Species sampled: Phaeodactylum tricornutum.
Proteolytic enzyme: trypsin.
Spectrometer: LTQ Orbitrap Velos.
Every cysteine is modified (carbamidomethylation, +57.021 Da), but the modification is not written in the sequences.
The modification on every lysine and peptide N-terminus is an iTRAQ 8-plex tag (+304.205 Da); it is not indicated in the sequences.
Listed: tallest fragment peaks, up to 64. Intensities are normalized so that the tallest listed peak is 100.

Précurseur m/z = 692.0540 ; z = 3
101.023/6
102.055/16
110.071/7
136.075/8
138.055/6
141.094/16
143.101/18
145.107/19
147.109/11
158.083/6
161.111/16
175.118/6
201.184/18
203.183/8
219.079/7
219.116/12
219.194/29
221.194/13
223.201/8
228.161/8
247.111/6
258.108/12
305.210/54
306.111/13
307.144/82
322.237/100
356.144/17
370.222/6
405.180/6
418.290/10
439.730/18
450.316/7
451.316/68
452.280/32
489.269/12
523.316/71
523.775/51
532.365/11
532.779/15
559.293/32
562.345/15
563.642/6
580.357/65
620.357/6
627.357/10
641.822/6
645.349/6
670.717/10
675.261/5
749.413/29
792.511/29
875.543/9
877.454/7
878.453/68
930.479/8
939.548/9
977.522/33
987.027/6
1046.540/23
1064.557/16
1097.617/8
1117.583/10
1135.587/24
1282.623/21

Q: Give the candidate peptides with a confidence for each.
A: FAPEEVSAM[Oxidation]VLQ[Deamidated]K
Match probability: 0.99
Alternatives: -

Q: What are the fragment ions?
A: b2 = 523.316; b5 = 878.453; y1 = 451.316; y2 = 580.357; cleaved tag = 305.210; b6 = 977.522; b1 = 452.280; y4 = 792.511; b4 = 749.413; b8 = 1135.587; b7-H2O = 1046.540; b9 = 1282.623; int. PEE = 356.144; imm(E) = 102.055; b7 = 1064.557; y2-H2O = 562.345; int. SAM[Oxidation] = 306.111; prec-CH4SO+++ = 670.717; b8-H2O = 1117.583; y5-CH4SO = 875.543; y5 = 939.548; y7 = 1097.617; int. VSAM[Oxidation] = 405.180

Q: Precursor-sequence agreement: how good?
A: By calculation the m/z is 692.0499, which means an error of +6.0 ppm.

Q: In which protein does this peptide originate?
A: ER luminal binding protein (BiP, B7FUB7), residues 142 to 154.